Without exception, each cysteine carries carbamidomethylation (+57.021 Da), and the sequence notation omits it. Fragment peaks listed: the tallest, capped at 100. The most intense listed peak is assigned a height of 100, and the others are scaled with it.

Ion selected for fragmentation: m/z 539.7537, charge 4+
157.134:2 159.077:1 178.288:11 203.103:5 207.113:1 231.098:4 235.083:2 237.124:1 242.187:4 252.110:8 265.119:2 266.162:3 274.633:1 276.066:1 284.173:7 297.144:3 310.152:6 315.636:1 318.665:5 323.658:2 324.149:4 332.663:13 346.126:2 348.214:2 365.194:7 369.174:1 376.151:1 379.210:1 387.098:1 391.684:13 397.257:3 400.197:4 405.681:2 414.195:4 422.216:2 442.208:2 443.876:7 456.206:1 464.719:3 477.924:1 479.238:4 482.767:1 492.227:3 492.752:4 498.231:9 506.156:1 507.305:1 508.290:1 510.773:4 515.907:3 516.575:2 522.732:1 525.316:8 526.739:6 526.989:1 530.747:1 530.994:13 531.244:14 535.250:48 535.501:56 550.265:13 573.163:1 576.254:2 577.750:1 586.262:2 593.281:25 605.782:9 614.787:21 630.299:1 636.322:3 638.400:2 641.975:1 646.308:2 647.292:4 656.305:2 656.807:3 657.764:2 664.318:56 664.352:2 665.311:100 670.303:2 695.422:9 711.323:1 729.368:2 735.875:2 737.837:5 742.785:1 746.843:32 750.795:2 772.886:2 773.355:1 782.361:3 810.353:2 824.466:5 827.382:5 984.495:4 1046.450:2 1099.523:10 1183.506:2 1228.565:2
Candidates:
#1 NHIGGNAYTEDCEGIQIHK | confident, 99%
PTMs: only the fixed ones
Elemental formula: C90H138N28O32S
Cleavages seen: 16 of 18
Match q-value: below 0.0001
Organism: Escherichia coli
Measured neutral mass: 2154.986 Da
Residues the ladder does not order: N1-H2, H18-K19
Marked peaks: 284.173 (y2+); 397.257 (y3+); 525.316 (y4+); 638.400 (y5+); 695.422 (y6+); 348.214 (y6++); 824.466 (y7+); 984.495 (y8+); 492.752 (y8++); 1099.523 (y9+); 550.265 (y9++); 1228.565 (y10+); 614.787 (y10++); 665.311 (y11++); 443.876 (y11+++); 746.843 (y12++); 498.231 (y12+++); 782.361 (y13++); 252.110 (b2+); 365.194 (b3+); 422.216 (b4+); 479.238 (b5+); 593.281 (b6+); 297.144 (b6++); 664.318 (b7+); 332.663 (b7++); 827.382 (b8+); 414.195 (b8++); 464.719 (b9++); 266.162 (y2-H2O+); 507.305 (y4-H2O+); 508.290 (y4-NH3+); 605.782 (y10-H2O++); 656.305 (y11-H2O++); 737.837 (y12-H2O++); 773.355 (y13-H2O++); 235.083 (b2-NH3+); 576.254 (b6-NH3+); 646.308 (b7-H2O+); 647.292 (b7-NH3+); 323.658 (b7-H2O++); 324.149 (b7-NH3++); 810.353 (b8-NH3+); 405.681 (b8-NH3++); 456.206 (b9-NH3++); 577.750 (b11-H2O++); 657.764 (b12-H2O++); 750.795 (b14-H2O++); 636.322 (a7+); 535.250 (p-H2O++++); 535.501 (p-NH3++++); 203.103 (internal TE-CO); 231.098 (internal TE); 237.124 (internal YT-CO); 265.119 (internal YT); 276.066 (internal DC); 346.126 (internal TED); 379.210 (internal QIH); 506.156 (internal TEDC); 656.807 (y11-H2O++ M+1)

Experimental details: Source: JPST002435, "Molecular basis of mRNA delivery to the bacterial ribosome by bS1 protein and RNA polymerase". The sample is from Escherichia coli. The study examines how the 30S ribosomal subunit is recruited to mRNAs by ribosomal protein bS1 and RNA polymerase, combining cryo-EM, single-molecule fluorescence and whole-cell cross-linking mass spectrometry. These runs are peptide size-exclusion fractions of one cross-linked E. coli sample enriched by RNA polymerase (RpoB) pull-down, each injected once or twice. Sample details: fraction: peptide SEC fraction 10. Digestion protease: trypsin. Which instrument and fragmentation? Orbitrap Fusion Lumos and HCD.